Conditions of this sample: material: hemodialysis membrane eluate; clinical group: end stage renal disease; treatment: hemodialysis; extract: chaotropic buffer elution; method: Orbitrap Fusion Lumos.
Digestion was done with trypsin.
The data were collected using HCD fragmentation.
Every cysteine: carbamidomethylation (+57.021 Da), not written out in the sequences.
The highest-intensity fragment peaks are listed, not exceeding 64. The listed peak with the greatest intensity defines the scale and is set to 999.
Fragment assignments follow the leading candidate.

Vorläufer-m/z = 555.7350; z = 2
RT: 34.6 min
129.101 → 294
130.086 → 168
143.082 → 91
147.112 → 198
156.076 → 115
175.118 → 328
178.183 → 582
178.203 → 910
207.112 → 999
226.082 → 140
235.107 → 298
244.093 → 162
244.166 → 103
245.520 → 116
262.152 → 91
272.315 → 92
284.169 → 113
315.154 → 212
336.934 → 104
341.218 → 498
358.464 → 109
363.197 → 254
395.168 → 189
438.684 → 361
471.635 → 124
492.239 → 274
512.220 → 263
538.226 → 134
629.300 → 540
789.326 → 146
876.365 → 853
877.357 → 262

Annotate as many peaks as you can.
175.118 is y(1), 262.152 is y(2), 363.197 is y(3), 492.239 is y(4), 629.300 is y(5), 315.154 is y(5) 2+, 789.326 is y(6), 395.168 is y(6) 2+, 876.365 is y(7), 438.684 is y(7) 2+, 512.220 is y(8) 2+, 235.107 is b(2), 207.112 is a(2)

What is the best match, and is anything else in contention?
{"SFSCHETSR": 0.99}

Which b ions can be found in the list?
b2.